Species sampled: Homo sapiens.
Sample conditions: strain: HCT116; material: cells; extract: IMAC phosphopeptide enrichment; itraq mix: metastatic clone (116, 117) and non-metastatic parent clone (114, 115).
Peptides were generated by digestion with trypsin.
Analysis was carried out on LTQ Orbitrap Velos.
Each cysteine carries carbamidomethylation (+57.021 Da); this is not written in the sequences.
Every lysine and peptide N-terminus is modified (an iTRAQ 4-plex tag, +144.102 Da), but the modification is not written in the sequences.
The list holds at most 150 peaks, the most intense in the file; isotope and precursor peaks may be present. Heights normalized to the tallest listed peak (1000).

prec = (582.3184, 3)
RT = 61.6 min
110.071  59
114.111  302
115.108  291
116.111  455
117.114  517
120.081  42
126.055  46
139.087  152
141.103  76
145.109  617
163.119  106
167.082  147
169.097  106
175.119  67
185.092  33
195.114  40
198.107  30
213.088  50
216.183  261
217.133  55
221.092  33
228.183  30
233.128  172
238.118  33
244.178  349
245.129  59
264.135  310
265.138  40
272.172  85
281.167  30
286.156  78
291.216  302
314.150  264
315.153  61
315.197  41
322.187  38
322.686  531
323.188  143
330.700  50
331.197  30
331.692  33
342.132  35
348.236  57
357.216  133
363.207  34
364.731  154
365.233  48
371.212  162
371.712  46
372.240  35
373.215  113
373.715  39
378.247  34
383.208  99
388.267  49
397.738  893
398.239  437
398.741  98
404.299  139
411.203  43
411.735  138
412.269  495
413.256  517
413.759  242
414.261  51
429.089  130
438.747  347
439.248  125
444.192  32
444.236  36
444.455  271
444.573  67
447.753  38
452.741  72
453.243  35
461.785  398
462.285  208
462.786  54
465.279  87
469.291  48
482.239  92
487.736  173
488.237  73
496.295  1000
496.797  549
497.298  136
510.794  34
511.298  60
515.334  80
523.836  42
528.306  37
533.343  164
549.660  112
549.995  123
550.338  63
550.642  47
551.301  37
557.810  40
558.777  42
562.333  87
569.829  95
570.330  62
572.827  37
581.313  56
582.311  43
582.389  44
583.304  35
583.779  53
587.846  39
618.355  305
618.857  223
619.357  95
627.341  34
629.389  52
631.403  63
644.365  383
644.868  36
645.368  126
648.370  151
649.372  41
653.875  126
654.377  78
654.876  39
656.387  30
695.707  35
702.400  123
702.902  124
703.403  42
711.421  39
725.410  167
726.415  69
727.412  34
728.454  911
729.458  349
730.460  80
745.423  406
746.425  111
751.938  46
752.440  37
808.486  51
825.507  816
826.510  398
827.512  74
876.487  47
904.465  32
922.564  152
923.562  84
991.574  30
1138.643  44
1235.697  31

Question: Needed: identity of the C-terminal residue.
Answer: That is arginine (R).

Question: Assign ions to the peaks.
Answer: y8-H3PO4++ at 496.295 | y5 at 728.454 | y6 at 825.507 | tag ion at 145.109 | y8-H3PO4++ isotope at 496.797 | reporter at 117.114 | y6++ at 413.256 | b3 at 412.269 | reporter at 116.111 | y7++ at 461.785 | y6 isotope at 826.510 | y5 isotope at 729.458 | b1 at 244.178 | y10-H3PO4++ at 618.355 | reporter at 114.111 | reporter at 115.108 | a1 at 216.183 | y6++ isotope at 413.759 | y10-H3PO4++ isotope at 618.857 | y7++ isotope at 462.285 | b6-H3PO4 at 725.410 | y5++ at 364.731 | y7 at 922.564 | internal-PS-H2O at 167.082 | y8-H3PO4++ 2nd isotope at 497.298 | y11-H3PO4++ at 653.875 | y12-H3PO4++ isotope at 702.902 | precursor-H3PO4+++ isotope at 549.995 | y12-H3PO4++ at 702.400 | precursor-H3PO4+++ at 549.660 | internal-PA at 169.097 | y9-H3PO4++ at 569.829 | y10-H3PO4++ 2nd isotope at 619.357 | y2 at 272.172 | y7 isotope at 923.562 | y5 2nd isotope at 730.460 | y11-H3PO4++ isotope at 654.377 | internal-PA-CO at 141.103 | y6 2nd isotope at 827.512 | b6-H3PO4 isotope at 726.415 | y1 at 175.119 | precursor-H3PO4+++ 2nd isotope at 550.338 | y4 at 631.403 | y9-H3PO4++ isotope at 570.330 | internal-PF at 245.129 | internal-PF-CO at 217.133 | y7++ 2nd isotope at 462.786 | y6++ 2nd isotope at 414.261 | y6-NH3 at 808.486 | y5++ isotope at 365.233 | y9-H3PO4 at 1138.643 | precursor+++ at 582.311 | y12-H3PO4++ 2nd isotope at 703.403 | imm F at 120.081 | internal-PP at 195.114 | y11-H3PO4++ 2nd isotope at 654.876 | y5-NH3 at 711.421 | b6-H3PO4 2nd isotope at 727.412 | internal-PS at 185.092 | y10-H3PO4 at 1235.697 | y8-H3PO4 at 991.574 | b5 at 656.387

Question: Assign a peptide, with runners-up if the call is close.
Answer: VPAPFS(+79.97)PPPSKPR
Confidence: 0.99

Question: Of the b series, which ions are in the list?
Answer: b1, b3 and b5.

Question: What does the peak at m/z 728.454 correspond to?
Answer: The ion observed at m/z 728.454 is y5. It represents the last 5 residues (PSKPR), charge 1+.

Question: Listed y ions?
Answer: y1, y2, y4, y5, y6 and y7.